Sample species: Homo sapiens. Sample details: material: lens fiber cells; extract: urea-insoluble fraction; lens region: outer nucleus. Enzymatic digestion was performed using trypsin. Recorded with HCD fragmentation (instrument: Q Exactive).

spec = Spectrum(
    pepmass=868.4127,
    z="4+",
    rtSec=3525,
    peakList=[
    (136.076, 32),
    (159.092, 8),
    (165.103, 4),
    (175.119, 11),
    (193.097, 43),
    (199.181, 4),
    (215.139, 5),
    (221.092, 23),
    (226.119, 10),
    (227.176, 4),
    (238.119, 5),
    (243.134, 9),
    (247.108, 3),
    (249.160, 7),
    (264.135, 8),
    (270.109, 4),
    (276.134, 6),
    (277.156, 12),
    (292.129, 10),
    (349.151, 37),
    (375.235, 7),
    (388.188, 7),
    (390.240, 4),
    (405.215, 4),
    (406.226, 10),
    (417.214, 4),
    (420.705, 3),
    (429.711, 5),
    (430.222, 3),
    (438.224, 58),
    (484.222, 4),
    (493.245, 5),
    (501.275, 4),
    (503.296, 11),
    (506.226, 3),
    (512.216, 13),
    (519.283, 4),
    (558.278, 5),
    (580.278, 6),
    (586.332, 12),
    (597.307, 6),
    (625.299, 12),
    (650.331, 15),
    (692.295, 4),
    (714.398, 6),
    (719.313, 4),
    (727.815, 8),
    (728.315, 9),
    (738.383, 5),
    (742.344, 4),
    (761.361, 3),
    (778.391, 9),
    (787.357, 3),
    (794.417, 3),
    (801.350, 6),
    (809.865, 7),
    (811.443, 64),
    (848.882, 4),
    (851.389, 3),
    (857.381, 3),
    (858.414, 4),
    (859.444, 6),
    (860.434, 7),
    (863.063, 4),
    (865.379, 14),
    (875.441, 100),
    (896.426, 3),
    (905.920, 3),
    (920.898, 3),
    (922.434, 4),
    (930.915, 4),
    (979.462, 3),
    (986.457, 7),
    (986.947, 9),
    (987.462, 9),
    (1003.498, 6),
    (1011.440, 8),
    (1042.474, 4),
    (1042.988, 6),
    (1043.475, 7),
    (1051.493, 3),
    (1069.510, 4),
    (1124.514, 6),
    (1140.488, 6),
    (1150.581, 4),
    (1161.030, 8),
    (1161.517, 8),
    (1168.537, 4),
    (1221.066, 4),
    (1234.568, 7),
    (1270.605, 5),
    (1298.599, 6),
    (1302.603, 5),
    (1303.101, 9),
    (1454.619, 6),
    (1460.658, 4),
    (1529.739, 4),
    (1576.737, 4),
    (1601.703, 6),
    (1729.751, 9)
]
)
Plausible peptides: {"GYQYLLEPGDFRHWN[Deamidated]EWGAFQPQM[Oxidation]QSLR": "85%"}
Chemical formula: C159H220N42O45S
Share of listed intensity explained: 70%
Backbone bonds with an ion: 15 of 27
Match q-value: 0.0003
Source protein: Beta-crystallin B1 (CRYBB1, P53674)
Protein positions: 203-230
Organism: Homo sapiens
Stretches of unproven order: G1-Y2, P8-H13, W14-A19, S26-L27
Assignments: imm Y = 136.076; imm W = 159.092; y1 = 175.119; a2 = 193.097; LL-CO internal = 199.181; LE-CO internal = 215.139; b2 = 221.092; QP internal = 226.119; LL internal = 227.176; LE internal = 243.134; YL-CO internal = 249.160; YQ-CO internal = 264.135; PGD internal = 270.109; FQ internal = 276.134; YL internal = 277.156; YQ internal = 292.129; b3 = 349.151; y3 = 375.235; YLL internal = 390.240; QYL internal = 405.215; y7-CH4SO++ = 406.226; y7-NH3++ = 429.711; y7++ = 438.224; a4 = 484.222; y8-H2O++ = 493.245; y4 = 503.296; b4 = 512.216; YLLE internal = 519.283; y5-CH4SO = 586.332; a5 = 597.307; b5 = 625.299; y5 = 650.331; b6 = 738.383; y6-NH3 = 761.361; y6 = 778.391; y7-CH4SO = 811.443; y7-NH3 = 858.414; y7 = 875.441; b15-NH3++ = 930.915; y8 = 1003.498; y9 = 1150.581; b19++ = 1161.030; b20++ = 1234.568; y21-CH4SO++ = 1270.605; b21++ = 1298.599; y21++ = 1302.603; y21++ isotope = 1303.101; b13 = 1576.737